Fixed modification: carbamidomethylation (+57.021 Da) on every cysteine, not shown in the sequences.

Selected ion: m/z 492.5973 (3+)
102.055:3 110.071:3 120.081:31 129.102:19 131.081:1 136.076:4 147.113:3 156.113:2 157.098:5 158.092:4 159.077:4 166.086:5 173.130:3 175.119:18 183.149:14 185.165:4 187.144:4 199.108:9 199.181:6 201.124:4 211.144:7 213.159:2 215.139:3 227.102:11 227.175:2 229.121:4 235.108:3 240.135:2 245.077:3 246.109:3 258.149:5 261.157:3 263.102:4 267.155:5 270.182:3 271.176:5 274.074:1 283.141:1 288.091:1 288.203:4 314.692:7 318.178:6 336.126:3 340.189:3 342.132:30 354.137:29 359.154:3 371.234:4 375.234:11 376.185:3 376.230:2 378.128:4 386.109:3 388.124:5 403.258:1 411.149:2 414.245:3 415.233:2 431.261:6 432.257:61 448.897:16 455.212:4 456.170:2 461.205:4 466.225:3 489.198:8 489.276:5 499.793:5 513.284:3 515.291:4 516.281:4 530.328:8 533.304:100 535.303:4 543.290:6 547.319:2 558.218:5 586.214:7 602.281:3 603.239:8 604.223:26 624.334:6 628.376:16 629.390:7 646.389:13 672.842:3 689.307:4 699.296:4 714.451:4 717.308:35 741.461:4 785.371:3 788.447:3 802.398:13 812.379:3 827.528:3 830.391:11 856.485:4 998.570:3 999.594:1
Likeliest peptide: LPEDFDLLTGSLR, near certain, 99%
PTMs: none
Matched intensity: 70%
Cleavages seen: 11 of 12
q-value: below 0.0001
Organism: Nematostella vectensis
Labelled peaks: 102.06 imm. E, 120.08 imm. F, 131.08 internal TG-CO, 158.09 y1-NH3, 159.08 internal TG, 173.13 internal SL-CO, 175.12 y1, 183.15 a2, 187.14 internal LT-CO, 199.11 internal PE-CO, 199.18 internal LL-CO, 201.12 internal SL, 211.14 b2, 215.14 internal LT, 227.10 internal PE, 227.18 internal LL, 235.11 internal DF-CO, 245.08 internal ED, 246.11 internal TGS, 258.15 y5-H2O^2+, 263.10 internal DF, 267.16 y5^2+, 271.18 y2-NH3, 288.20 y2, 314.69 y6-H2O^2+, 340.19 b3, 342.13 internal PED, 371.23 y7-H2O^2+, 375.23 y3, 376.19 internal FDL, 378.13 internal DFD, 414.25 y4-H2O, 415.23 y4-NH3, 432.26 y4, 455.21 b4, 489.20 internal PEDF, 515.29 y5-H2O, 516.28 y5-NH3, 533.30 y5, 602.28 b5, 604.22 internal PEDFD, 628.38 y6-H2O, 646.39 y6, 672.84 y12-H2O^2+, 699.30 b6-H2O, 717.31 b6, 741.46 y7-H2O, 802.40 a7, 812.38 b7-H2O, 830.39 b7, 856.49 y8-H2O

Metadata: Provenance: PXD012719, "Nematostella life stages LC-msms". Species of origin: Nematostella vectensis. The proteins were cleaved with trypsin. Mass spectrometer Q Exactive, fragmentation HCD.